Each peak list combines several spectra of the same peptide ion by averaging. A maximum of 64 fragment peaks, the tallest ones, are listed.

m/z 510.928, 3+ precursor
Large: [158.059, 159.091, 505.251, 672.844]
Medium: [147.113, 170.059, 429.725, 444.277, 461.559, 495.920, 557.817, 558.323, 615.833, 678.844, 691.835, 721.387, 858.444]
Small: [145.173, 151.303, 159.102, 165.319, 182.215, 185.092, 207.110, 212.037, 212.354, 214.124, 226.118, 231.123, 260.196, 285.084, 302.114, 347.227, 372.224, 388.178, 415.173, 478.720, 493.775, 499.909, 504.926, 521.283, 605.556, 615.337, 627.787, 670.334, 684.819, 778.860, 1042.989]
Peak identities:
147.113  y1 +K
260.196  y2 +L
347.227  y3 +S
444.277  y4 +P
558.323  y5 +N
721.387  y6 +Y
858.444  y7 +H
429.725  y7^2+
493.775  y8^2+ +K
557.817  y9^2+ +K
615.337  y10^2+ +D
672.844  y11^2+ +D
302.114  b2 +WD
478.720  b7-NH3^2+
504.926  precursor-H2O^3+
505.251  precursor-NH3^3+
185.092  int. PS
372.224  int. DKK
415.173  int. HYN
159.091  imm W
Assignment: WDDKKHYNPSLK - 0.99
Elemental formula: C70H103N19O20 | Calculated mass: 1529.7627 Da | Explained intensity: 58% | Bond coverage: 11 of 11 | Order not fixed by the main ion series: none

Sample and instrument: How were the ions fragmented? By HCD.